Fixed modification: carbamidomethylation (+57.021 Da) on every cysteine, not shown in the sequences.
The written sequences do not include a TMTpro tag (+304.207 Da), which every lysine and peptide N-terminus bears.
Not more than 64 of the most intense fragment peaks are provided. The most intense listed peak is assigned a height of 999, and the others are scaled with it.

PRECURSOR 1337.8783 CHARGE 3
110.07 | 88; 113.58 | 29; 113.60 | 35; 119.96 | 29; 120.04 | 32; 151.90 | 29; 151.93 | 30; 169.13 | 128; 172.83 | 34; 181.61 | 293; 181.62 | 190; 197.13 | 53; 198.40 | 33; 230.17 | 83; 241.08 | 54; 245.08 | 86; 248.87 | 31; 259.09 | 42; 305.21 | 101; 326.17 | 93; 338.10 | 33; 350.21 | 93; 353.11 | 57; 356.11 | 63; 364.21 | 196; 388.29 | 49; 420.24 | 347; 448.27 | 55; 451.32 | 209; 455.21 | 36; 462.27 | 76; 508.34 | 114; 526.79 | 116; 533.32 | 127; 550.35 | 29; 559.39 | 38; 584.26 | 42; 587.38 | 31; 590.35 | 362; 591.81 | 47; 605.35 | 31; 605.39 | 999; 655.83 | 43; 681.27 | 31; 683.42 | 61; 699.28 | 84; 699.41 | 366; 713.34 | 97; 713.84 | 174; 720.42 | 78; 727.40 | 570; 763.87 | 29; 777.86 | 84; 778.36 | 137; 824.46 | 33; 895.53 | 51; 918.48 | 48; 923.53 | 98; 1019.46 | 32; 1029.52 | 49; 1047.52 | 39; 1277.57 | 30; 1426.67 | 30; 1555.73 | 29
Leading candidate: DLGHPVEEEDELES(+79.97)GDQEDEDDES(+79.97)EDPGK (99%)
Mods: phosphorylation on S14 and phosphorylation on S24 | Formula: C145[13C]14H243N35[15N]4O77P2 | Calculated monoisotopic mass: 4010.6124 Da | Intensity explained: 74% | Bonds covered: 14 of 28 | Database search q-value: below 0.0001 | Organism: Homo sapiens | Stretches of unproven order: L12-E25
Annotation: H immonium at 110.07 | int PV-CO at 169.13 | int PV at 197.13 | int EE-H2O at 241.08 | int ED at 245.08 | int EE at 259.09 | tag ion at 305.21 | int PVE at 326.17 | b4++ at 364.21 | b1 at 420.24 | y1 at 451.32 | int PVEE at 455.21 | b6++ at 462.27 | y2 at 508.34 | b7++ at 526.79 | b2 at 533.32 | int PVEEE at 584.26 | y3-H2O at 587.38 | b3 at 590.35 | y3 at 605.39 | b9++ at 655.83 | int PVEEED at 699.28 | a4 at 699.41 | b10++ at 713.34 | y4 at 720.42 | b4 at 727.40 | b11++ at 777.86 | b11++ iso1 at 778.36 | b5 at 824.46 | a6 at 895.53 | y6-H3PO4 at 918.48 | b6 at 923.53 | b16-H3PO4++ at 1019.46 | y7-H3PO4 at 1047.52 | y9-H3PO4 at 1277.57

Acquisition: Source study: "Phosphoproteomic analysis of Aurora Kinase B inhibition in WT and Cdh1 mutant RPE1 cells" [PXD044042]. The biological material was derived from Homo sapiens. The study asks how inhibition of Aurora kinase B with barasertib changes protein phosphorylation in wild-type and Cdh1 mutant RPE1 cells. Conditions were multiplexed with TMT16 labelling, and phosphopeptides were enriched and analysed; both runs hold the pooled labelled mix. Sample conditions: strain: RPE1; material: cells; tmt mix: wild type and Cdh1 mutant, barasertib and untreated. The proteins underwent trypsin digestion. Instrument and fragmentation method: Orbitrap Eclipse, HCD.